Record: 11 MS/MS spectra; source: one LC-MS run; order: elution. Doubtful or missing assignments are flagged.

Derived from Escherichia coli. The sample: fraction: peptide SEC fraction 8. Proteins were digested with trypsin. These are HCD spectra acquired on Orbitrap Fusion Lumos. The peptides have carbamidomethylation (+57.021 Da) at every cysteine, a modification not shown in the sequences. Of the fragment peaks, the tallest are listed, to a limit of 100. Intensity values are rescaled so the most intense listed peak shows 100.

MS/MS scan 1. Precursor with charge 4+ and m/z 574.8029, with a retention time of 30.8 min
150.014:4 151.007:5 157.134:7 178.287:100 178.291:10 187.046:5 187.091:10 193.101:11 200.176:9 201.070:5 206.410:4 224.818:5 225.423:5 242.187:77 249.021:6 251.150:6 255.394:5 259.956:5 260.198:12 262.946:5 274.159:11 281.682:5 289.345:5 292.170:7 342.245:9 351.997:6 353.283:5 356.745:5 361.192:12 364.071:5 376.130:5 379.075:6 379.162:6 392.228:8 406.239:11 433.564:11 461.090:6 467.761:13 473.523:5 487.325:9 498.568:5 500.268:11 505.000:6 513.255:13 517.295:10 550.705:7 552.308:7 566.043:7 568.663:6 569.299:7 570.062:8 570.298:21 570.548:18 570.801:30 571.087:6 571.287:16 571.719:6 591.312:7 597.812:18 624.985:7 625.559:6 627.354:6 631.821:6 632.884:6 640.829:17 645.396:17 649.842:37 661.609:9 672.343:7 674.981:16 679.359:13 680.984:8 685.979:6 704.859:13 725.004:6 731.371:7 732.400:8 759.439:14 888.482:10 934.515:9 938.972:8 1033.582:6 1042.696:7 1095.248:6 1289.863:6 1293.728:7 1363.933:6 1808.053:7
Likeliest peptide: LHAVRDELVCSQENGTVQIK, 90%
Calculated monoisotopic mass: 2295.1641 Da
Error: +8.0 ppm
Protein match: Exoribonuclease 2 (rnb, Q8X7D6)
Organism: Escherichia coli
Specificity: one end was not made by the enzyme
Order not shown by the fragments: L1-H2, A3-L8, C10-S11, G15-T16, V17-Q18, I19-K20
Ion assignments:
242.19	y2-18
251.15	b2
260.20	y2
376.13	CSQ internal
467.76	b8^2+
487.33	y4
513.26	b13^3+
517.30	b9^2+
570.30	prec-18^4+
570.55	prec-17^4+
570.80	prec-17^4+ isotope
631.82	b11-18^2+
640.83	b11^2+
645.40	y6
704.86	b12^2+
759.44	y7
888.48	y8
934.52	b8
1033.58	b9

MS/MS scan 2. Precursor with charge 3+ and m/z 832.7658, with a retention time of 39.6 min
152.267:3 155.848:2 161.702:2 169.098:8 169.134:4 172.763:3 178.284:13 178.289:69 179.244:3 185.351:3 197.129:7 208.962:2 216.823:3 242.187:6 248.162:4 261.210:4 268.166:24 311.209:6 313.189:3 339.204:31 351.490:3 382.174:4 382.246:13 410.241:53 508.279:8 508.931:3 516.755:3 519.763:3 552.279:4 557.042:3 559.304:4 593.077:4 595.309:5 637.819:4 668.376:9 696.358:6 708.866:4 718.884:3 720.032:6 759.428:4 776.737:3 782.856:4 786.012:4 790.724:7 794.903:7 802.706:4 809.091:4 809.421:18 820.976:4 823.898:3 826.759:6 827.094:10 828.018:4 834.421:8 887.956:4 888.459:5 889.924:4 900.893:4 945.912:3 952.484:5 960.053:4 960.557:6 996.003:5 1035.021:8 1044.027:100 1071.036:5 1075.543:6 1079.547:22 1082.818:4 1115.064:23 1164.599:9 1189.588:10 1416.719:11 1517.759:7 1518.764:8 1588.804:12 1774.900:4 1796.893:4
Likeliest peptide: unidentified

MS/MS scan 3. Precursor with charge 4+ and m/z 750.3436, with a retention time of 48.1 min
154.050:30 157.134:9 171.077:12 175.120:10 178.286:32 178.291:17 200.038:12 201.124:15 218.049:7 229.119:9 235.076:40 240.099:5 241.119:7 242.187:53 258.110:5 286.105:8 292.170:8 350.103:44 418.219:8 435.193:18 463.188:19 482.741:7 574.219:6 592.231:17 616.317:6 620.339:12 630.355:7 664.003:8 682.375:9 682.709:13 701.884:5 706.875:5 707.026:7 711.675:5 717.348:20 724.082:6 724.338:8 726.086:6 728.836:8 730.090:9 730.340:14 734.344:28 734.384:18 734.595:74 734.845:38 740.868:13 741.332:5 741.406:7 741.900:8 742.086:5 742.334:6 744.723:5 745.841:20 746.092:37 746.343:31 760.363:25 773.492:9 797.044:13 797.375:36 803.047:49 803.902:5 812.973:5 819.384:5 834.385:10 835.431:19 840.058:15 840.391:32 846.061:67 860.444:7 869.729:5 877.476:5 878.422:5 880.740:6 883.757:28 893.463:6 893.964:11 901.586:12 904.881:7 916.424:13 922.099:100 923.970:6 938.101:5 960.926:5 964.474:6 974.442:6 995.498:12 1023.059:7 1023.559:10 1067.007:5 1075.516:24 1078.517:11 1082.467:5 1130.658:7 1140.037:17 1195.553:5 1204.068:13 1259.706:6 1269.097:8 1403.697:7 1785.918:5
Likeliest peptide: SM[Oxidation]DLEQECE[Methyl]QLREELNETNSETKR, 75% or SM[Oxidation]DLEQECEQLRE[Methyl]ELNETNSETKR, 5% or SM[Oxidation]DLEQECEQLREE[Methyl]LNETNSETKR, 5% or another sequence or form, 15%
The doubt is over which residue is modified.
Protein match: DNA-directed RNA polymerase subunit beta' (rpoC, P0A8T8)
Organism: Escherichia coli
Ion assignments for the leading candidate:
171.08	b2-64
175.12	y1
201.12	DL-28 internal
229.12	DL internal
235.08	b2
240.10	EQ-18 internal
258.11	EQ internal
286.11	b3-64
350.10	b3
418.22	y7^2+
435.19	a4
463.19	b4
482.74	y8^2+
574.22	b5-18
592.23	b5
616.32	y15^3+
620.34	y5
664.00	y16^3+
717.35	y17^3+
734.34	prec-64^4+
734.38	y6
734.60	prec-64^4+ isotope
734.85	prec-64^4+ 2nd isotope
745.84	prec-18^4+
746.09	prec-17^4+
746.34	prec-17^4+ isotope
760.36	y18^3+
803.05	y19^3+
835.43	y7
846.06	y20^3+
883.76	y21^3+
922.10	y22^3+
923.97	y15^2+
960.93	b15^2+
964.47	y8
995.50	y16^2+
1067.01	y17-17^2+
1075.52	y17^2+
1078.52	y9
1082.47	b17^2+
1140.04	y18^2+
1195.55	y19-17^2+
1204.07	y19^2+

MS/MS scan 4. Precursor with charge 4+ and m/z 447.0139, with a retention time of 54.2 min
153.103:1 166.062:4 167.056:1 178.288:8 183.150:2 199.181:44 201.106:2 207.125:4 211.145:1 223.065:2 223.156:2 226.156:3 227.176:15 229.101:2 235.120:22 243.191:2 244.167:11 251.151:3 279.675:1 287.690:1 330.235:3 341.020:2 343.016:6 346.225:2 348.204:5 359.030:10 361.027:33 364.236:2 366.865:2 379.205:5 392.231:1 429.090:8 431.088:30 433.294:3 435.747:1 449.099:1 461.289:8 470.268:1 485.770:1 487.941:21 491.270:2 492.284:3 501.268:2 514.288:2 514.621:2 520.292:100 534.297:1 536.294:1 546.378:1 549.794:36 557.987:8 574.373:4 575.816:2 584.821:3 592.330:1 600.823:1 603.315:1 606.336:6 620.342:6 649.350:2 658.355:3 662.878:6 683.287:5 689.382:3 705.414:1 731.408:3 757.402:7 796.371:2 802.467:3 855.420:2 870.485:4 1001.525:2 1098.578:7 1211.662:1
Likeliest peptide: LLPHIIPMLHQTFPK, 99%
Calculated monoisotopic mass: 1784.0171 Da
Error: +5.2 ppm
Protein match: Hydrogen peroxide-inducible genes activator (oxyR, P0ACQ6)
Organism: Escherichia coli
Specificity: one end was not made by the enzyme
Order not shown by the fragments: T12-F13, P14-K15
Ion assignments:
183.15	LP-28 internal
199.18	a2
201.11	PM-28 internal
207.13	PH-28 internal
211.15	LP internal
223.16	HI-28 internal
226.16	y2-18
227.18	b2
229.10	PM internal
235.12	PH internal
244.17	y2
251.15	HI internal
287.69	b5^2+
348.20	LPH internal
364.24	HII internal
366.87	y9^3+
379.21	y6^2+
433.29	a4
435.75	y7^2+
461.29	b4
487.94	y12^3+
492.28	y4
501.27	y8^2+
520.29	y13^3+
546.38	a5
549.79	y9^2+
557.99	y14^3+
574.37	b5
603.32	y5-17
606.34	y10^2+
620.34	y5
662.88	y11^2+
689.38	PHIIPM internal
731.41	y12^2+
757.40	y6
870.49	y7
1001.53	y8
1098.58	y9
1211.66	y10

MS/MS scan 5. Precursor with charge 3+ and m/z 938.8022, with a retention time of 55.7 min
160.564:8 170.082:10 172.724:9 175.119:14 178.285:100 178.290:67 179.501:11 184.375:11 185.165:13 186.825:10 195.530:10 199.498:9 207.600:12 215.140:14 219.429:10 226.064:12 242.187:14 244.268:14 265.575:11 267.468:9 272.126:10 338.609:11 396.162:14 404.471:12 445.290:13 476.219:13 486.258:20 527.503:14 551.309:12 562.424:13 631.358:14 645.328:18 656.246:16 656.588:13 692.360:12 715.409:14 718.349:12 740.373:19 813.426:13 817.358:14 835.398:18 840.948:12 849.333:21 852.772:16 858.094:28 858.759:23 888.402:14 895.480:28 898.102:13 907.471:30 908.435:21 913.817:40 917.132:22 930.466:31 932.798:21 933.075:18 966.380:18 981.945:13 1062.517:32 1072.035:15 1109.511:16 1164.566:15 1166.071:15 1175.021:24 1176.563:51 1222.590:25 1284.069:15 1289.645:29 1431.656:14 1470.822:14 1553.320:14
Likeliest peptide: IEKDWYTLM[Oxidation]NTIINGSASEADAARK isolated at M+1, 90%
Calculated monoisotopic mass: 2812.3702 Da
Protein match: Stringent starvation protein A (sspA, P0ACA5)
Organism: Escherichia coli
Order not shown by the fragments: I1-D4, W5-Y6, T7-I12, G15-E19, A20-D21, A22-K25
Ion assignments:
215.14	a2
445.29	y4
476.22	TLM[Oxidation]N internal
486.26	b4
631.36	y6
645.33	y13^2+
835.40	b6
917.13	prec-64^3+
930.47	y18-18^2+
932.80	prec-17^3+
1062.52	y11
1164.57	y21^2+
1176.56	y12
1289.65	y13

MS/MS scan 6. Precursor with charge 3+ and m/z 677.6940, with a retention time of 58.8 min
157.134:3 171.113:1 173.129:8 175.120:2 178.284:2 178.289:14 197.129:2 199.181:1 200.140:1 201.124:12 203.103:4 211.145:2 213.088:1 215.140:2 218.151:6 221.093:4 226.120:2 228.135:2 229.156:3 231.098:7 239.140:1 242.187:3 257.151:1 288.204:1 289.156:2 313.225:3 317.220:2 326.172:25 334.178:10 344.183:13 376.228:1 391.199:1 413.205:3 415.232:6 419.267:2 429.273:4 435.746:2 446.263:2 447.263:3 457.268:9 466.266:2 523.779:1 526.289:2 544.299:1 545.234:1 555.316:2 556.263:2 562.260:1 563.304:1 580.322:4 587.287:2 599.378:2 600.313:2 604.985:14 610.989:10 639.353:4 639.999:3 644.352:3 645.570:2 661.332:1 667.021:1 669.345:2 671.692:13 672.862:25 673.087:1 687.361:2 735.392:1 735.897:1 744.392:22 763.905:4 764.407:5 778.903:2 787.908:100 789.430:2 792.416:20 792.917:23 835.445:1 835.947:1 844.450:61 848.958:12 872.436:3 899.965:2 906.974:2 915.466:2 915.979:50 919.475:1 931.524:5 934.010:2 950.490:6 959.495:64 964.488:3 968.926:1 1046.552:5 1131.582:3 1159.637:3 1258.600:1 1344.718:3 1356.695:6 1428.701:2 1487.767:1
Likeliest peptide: ISE[Methyl]LSE[Methyl]GQIDTLRDEVAK, 90%
Calculated monoisotopic mass: 2030.0532 Da
Error: +3.4 ppm
Protein match: Small ribosomal subunit protein uS13 (rpsM, P0A7T1)
Organism: Escherichia coli
Order not shown by the fragments: T11-R13, A17-K18
Ion assignments:
171.11	VA internal
173.13	a2
197.13	TL-18 internal
200.14	y2-18
201.12	b2
203.10	SE[Methyl]-28 internal
213.09	SE[Methyl]-18 internal
215.14	TL internal
218.15	y2
229.16	E[Methyl]L-28 internal
231.10	SE[Methyl] internal
239.14	E[Methyl]L-18 internal
257.15	E[Methyl]L internal
317.22	y3
326.17	b3-18
344.18	b3
429.27	a4
446.26	y4
457.27	b4
466.27	y8^2+
523.78	y9^2+
526.29	b5-18
544.30	b5
563.30	y15^3+
580.32	y10^2+
610.99	y16^3+
640.00	y17^3+
644.35	y11^2+
669.35	b6-18
671.69	prec-18^3+
672.86	y12^2+
687.36	b6
735.39	y13-18^2+
735.90	b13^2+
778.90	y14-18^2+
787.91	y14^2+
835.45	y15-18^2+
835.95	y15-18^2+ isotope
844.45	y15^2+
872.44	b8
906.97	y16-18^2+
915.98	y16^2+
931.52	y8
950.49	y17-18^2+
959.50	y17^2+
1046.55	y9
1159.64	y10
1344.72	y12
1487.77	y13

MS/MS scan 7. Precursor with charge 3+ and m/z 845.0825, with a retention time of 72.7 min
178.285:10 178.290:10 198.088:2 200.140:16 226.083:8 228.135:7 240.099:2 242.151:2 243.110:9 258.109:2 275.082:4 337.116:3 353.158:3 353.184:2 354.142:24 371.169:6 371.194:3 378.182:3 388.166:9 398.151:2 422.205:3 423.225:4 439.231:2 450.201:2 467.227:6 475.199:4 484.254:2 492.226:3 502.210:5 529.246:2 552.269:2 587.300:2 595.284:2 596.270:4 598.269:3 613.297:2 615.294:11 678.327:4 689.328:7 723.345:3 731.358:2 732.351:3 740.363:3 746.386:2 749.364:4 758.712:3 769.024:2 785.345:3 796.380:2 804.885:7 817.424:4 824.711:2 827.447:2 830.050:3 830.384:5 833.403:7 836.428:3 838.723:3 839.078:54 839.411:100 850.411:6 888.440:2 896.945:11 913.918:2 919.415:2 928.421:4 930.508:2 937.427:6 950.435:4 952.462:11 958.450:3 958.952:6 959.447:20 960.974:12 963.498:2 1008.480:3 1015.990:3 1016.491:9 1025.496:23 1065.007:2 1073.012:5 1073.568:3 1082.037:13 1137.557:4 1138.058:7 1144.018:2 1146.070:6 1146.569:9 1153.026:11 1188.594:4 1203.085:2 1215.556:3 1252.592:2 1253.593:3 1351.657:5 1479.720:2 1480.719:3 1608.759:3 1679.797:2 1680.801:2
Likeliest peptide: QNQLEQLAEQYDE[Methyl]LKHEFEK, 90%
Calculated monoisotopic mass: 2532.2132 Da
Error: +4.9 ppm
Protein match: DNA-directed RNA polymerase subunit beta (rpoB, P0A8V4)
Organism: Escherichia coli
Order not shown by the fragments: F18-K20
Ion assignments:
226.08	b2-17
240.10	EQ-18 internal
242.15	QL internal
243.11	b2
258.11	EQ internal
353.16	b3-18
353.18	QLE-18 internal
354.14	b3-17
371.17	b3
371.19	QLE internal
423.23	y3
467.23	b4-17
484.25	b4
552.27	y4
595.28	b5-18
596.27	b5-17
613.30	b5
689.33	y5
723.35	b6-18
731.36	y11-18^2+
740.36	y11^2+
804.89	y12^2+
817.42	y6
836.43	b7-18
839.08	prec-18^3+
839.41	prec-17^3+
888.44	y14-17^2+
896.95	y14^2+
930.51	y7
952.46	y15-17^2+
960.97	y15^2+
1016.49	y16-18^2+
1025.50	y16^2+
1073.57	y8
1082.04	y17^2+
1137.56	y18-17^2+
1138.06	y18-17^2+ isotope
1146.07	y18^2+
1146.57	y18^2+ isotope
1188.59	y9
1203.09	y19^2+
1351.66	y10
1479.72	y11
1480.72	y11 isotope
1608.76	y12
1679.80	y13
1680.80	y13 isotope

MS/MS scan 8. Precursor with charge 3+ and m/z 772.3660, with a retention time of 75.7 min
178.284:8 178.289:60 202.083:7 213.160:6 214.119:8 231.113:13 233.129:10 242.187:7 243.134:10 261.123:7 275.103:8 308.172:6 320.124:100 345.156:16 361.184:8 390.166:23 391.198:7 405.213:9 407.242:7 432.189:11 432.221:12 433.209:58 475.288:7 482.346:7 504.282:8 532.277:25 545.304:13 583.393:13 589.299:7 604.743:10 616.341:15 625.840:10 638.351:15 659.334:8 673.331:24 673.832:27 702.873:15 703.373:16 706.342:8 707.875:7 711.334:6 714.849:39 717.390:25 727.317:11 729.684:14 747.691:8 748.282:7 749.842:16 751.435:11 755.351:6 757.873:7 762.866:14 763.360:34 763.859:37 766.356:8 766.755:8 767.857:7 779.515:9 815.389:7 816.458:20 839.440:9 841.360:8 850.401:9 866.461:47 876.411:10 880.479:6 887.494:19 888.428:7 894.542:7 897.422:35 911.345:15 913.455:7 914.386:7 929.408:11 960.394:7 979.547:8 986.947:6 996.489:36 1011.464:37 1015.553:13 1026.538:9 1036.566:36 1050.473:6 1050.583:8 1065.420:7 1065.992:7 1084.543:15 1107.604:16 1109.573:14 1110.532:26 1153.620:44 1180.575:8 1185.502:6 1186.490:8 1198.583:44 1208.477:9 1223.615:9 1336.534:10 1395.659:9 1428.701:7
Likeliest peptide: no confident match

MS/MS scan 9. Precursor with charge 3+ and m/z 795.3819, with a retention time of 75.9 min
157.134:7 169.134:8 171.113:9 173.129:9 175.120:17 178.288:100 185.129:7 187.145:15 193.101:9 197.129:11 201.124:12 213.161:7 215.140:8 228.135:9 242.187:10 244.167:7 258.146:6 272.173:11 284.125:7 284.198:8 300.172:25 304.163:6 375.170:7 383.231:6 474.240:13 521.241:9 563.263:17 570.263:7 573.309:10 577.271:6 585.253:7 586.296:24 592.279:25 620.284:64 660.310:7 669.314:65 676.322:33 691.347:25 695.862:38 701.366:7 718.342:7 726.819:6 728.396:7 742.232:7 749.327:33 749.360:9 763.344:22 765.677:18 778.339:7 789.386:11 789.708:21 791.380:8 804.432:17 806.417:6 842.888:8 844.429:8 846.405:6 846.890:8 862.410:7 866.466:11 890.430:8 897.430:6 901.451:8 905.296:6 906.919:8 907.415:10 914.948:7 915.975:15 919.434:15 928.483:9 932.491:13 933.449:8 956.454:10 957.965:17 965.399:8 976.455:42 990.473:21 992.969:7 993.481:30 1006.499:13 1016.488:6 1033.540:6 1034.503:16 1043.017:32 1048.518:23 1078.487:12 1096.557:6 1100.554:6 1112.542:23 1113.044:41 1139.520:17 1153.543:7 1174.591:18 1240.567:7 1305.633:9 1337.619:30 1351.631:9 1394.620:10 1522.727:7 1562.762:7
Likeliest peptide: VQNGMFGACLMGNAQLVADCVK isolated at M+1, 90%
Calculated monoisotopic mass: 2382.0953 Da
Protein match: tRNA-dihydrouridine(20/20a) synthase (dusA, Q8X5V6)
Organism: Escherichia coli
Order not shown by the fragments: V1-Q2, N3-G4, M5-C9, G12-A14, D19-K22
Ion assignments:
228.14	b2
521.24	y4
592.28	y5
691.35	y6
804.43	y7
932.49	y8
965.40	b9
992.97	y18^2+
1078.49	b10
1100.55	y10-17
1174.59	y11
1305.63	y12

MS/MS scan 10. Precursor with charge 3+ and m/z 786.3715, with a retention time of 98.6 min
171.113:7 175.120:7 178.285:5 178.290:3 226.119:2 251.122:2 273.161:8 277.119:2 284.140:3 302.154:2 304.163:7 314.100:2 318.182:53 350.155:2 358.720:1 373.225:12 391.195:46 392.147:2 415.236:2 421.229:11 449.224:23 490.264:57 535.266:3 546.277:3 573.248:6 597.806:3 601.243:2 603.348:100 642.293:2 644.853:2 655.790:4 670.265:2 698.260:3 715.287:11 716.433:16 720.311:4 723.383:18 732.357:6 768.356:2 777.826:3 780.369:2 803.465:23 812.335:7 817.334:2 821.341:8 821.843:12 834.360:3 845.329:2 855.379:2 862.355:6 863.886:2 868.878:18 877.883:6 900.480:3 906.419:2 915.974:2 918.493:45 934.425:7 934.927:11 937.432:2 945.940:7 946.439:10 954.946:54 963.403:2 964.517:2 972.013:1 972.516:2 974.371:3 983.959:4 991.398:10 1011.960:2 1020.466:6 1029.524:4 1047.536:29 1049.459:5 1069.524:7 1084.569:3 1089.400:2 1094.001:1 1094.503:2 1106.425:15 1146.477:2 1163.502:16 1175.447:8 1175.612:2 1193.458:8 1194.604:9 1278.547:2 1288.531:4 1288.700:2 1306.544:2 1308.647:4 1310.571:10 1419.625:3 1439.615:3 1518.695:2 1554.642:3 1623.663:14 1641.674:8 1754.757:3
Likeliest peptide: VAFMPWN[Ammonia-loss]GYNFEDSILVSER, 75% or another sequence or form, 25%
Ion assignments:
171.11	b2
175.12	y1
277.12	FE internal
284.14	PW internal
304.16	y2
318.18	b3
350.16	AFM internal
358.72	y6^2+
391.20	y3
392.15	FED internal
421.23	a4
449.22	b4
490.26	y4
546.28	b5
597.81	y10^2+
601.24	PWN[Ammonia-loss]GY internal
603.35	y5
715.29	PWN[Ammonia-loss]GYN internal
716.43	y6
732.36	b6
780.37	prec-18^3+
803.47	y7
900.48	y8-18
906.42	y15^2+
918.49	y8
945.94	y16-18^2+
946.44	y16-17^2+
954.95	y16^2+
1011.96	y17-17^2+
1020.47	y17^2+
1029.52	y9-18
1047.54	y9
1049.46	b9
1094.00	y18^2+
1094.50	y18^2+ isotope
1146.48	b10-17
1163.50	b10
1194.60	y10
1308.65	y11
1310.57	b11
1439.62	b12
1554.64	b13
1623.66	b14-18
1641.67	b14
1754.76	b15

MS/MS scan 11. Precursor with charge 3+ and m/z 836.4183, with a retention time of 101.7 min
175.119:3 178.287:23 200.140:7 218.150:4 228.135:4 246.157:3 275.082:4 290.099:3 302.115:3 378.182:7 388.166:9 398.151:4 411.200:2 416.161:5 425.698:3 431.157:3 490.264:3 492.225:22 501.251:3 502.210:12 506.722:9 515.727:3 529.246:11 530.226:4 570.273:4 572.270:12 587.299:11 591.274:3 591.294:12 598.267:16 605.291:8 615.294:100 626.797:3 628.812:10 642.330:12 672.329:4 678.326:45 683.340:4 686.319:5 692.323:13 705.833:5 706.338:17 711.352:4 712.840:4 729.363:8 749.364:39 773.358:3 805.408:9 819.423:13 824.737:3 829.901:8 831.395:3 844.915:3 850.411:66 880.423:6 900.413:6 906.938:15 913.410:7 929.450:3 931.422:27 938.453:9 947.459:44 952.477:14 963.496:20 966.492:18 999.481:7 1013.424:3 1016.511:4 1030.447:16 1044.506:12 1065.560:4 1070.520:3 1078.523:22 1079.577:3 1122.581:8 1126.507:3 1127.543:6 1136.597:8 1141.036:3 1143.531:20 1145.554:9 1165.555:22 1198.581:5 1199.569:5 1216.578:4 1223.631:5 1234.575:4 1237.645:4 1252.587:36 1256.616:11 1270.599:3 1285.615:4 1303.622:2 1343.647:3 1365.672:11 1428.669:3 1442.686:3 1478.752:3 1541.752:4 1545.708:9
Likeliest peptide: unassigned